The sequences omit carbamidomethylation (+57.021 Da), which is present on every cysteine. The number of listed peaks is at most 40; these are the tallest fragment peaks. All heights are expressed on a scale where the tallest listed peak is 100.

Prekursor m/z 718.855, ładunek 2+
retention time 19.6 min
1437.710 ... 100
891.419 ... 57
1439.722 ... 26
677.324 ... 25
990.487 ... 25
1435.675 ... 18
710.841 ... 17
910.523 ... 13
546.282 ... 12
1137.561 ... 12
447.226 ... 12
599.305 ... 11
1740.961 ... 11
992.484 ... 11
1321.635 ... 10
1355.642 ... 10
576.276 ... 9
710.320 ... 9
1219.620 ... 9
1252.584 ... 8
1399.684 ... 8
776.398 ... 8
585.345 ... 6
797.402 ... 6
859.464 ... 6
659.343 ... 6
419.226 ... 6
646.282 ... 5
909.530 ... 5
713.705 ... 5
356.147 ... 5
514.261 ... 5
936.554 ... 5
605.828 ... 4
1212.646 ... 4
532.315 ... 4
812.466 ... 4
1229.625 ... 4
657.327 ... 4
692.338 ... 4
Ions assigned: y5 (576.276); y6 (677.324); y7 (776.398); y8 (891.419); y10 (1137.561); y11 (1252.584); b4 (447.226); b9 (990.487)
Putative IDs:
* AIDFVDVTESNAR | 0.99
Modifications: none
Theoretical neutral mass: 1435.6943 Da
Protein: Glutamine amidotransferase-like class 1 domain-containing protein 1 (Gatd1, Q8BFQ8)
Taxon: Mus musculus
Neutral mass: 1435.695 Da
Order not shown by the fragments: A1-I2, S10-R13

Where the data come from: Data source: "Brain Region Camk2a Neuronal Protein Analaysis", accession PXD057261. Taxonomy: Mus musculus. Experimental condition: extract: BONCAT-labelled protein enrichment (DBCO beads). Cleavage enzyme: trypsin. Tandem mass spectra were obtained on timsTOF Pro.